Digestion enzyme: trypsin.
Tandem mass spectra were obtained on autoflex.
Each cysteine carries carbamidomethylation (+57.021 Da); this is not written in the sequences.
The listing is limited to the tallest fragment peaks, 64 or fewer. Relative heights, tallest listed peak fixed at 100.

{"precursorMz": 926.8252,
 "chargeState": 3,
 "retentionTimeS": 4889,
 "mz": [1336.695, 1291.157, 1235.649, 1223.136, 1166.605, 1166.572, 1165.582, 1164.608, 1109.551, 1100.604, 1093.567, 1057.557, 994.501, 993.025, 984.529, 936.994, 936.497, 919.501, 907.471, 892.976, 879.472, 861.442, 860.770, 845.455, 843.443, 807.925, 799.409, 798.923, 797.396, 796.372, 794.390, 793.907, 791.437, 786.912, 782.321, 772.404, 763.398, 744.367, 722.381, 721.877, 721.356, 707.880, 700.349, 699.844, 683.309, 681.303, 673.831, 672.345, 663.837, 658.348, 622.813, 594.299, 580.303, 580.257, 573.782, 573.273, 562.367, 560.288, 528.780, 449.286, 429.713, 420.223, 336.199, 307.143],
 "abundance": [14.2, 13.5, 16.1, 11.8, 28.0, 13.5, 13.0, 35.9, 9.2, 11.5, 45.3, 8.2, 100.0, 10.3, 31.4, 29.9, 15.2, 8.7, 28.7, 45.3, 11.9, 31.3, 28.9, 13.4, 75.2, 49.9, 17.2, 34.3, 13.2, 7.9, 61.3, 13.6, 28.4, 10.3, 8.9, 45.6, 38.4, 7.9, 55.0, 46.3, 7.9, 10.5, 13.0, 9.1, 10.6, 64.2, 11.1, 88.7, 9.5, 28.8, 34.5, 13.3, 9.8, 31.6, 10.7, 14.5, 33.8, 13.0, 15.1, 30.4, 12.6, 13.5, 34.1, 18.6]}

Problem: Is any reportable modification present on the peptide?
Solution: None to report.

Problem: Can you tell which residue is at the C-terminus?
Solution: Residue: lysine (K).

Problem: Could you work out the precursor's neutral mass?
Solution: 2777.454 Da, where the mass equals 3 times (m/z − 1.00728).

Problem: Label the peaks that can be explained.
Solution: y2 +CK (307.14) | y3 +L (420.22) | y4 +C (580.26) | y5 +T (681.30) | y6 +I (794.39) | y7 +L (907.47) | y8 +S (994.50) | y9 +V (1093.57) | y10 +A (1164.61) | y11 +A (1235.65) | y12 +T (1336.70) | y21++ (1165.58) | y23+++ +HL (860.77) | b3 +VVH (336.20) | b4 +L (449.29) | b5 +L (562.37) | b7 +ND (791.44) | b8 +Q (919.50) | b9++ +H (528.78) | b10++ +M (594.30) | b11++ +G (622.81) | b12++ +V (672.35) | b13++ +V (721.88) | b14++ +T (772.40) | b15++ +A (807.93) | b16++ +A (843.44) | b17++ +V (892.98) | b18++ +S (936.50) | b19++ +L (993.03) | b12-NH3++ (663.84) | b14-H2O++ (763.40) | b15-H2O++ (798.92) | b15-NH3++ (799.41) | b19-NH3++ (984.53) | b13++ iso1 (722.38) | b18++ iso1 (936.99)

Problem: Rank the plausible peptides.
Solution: VVHLLNDQHMGVVTAAVSLITCLCK
Confidence: 0.99